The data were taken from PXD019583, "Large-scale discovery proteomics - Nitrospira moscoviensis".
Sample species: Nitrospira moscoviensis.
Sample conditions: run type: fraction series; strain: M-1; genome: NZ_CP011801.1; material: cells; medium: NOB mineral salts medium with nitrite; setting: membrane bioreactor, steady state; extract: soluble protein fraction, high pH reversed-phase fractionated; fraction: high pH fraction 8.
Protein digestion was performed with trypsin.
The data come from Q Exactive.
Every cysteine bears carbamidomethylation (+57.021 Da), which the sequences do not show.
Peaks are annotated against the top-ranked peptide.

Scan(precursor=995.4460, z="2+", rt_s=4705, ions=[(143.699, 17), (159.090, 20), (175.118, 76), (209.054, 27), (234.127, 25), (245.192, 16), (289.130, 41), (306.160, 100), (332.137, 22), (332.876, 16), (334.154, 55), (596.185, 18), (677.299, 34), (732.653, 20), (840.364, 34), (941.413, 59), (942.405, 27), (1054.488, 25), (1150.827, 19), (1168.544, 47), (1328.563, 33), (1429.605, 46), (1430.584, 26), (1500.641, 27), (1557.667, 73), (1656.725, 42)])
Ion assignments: 159.090 [immonium W], 175.118 [y1], 306.160 [a2], 334.154 [b2], 677.299 [y5], 840.364 [y6], 941.413 [y7], 1054.488 [y8], 1168.544 [y9], 1328.563 [y10], 1429.605 [y11], 1500.641 [y12], 1557.667 [y13], 1656.725 [y14]
ID: WFVGATCNITYNCLDR - near certain, 99%
Calculated monoisotopic mass: 1988.8873 Da
Error: -5.0 ppm
Explained intensity: 71%
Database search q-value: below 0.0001
Source protein: Acetate--CoA ligase (acsA, A0A0K2GF43)
Protein's organism: Nitrospira moscoviensis
Precursor neutral mass: 1988.877 Da